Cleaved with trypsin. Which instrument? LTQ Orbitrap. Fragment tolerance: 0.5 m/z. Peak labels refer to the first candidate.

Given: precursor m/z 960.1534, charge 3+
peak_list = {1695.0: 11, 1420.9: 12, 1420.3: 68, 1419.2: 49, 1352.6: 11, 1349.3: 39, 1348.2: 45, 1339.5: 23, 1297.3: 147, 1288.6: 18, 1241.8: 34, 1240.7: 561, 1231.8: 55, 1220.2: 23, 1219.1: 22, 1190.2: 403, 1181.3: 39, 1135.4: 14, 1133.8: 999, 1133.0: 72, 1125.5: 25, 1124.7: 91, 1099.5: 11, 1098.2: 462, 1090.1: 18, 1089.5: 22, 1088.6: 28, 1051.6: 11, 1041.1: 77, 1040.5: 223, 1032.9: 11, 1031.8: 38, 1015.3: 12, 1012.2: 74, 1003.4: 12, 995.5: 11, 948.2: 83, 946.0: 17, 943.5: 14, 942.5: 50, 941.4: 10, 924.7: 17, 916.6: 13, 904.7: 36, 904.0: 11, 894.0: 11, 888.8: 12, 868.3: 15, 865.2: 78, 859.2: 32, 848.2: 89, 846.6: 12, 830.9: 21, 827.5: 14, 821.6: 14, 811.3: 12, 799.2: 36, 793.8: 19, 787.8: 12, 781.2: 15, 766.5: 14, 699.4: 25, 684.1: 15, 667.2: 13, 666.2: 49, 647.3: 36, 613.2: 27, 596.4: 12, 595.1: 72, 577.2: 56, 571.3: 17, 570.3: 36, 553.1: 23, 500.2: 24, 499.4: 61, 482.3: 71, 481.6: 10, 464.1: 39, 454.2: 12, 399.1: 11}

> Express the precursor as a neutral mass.
It comes to 2877.438 Da, via (m/z − 1.00728) × 3.

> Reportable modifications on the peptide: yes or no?
No, none to report.

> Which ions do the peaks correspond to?
482.3	b5-H2O
613.2	b6
848.2	y14++
865.2	y23+++
904.7	y15++
942.5	a10
1012.2	y17++
1040.5	y18++
1098.2	y19++
1124.7	y20-H2O++
1133.8	y20++
1181.3	y21-H2O++
1190.2	y21++
1231.8	y22-H2O++
1240.7	y22++
1297.3	y23++

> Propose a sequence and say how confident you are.
- EGVITIADGNTLYNELEVVEGMKLDR, probability 99%

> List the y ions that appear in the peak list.
y14, y15, y17, y18, y19, y20, y21, y22 and y23.

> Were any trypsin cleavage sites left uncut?
1 (after K23).

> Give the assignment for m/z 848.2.
m/z 848.2 is identified as y14++, representing the last 14 residues (YNELEVVEGMKLDR), charge 2+.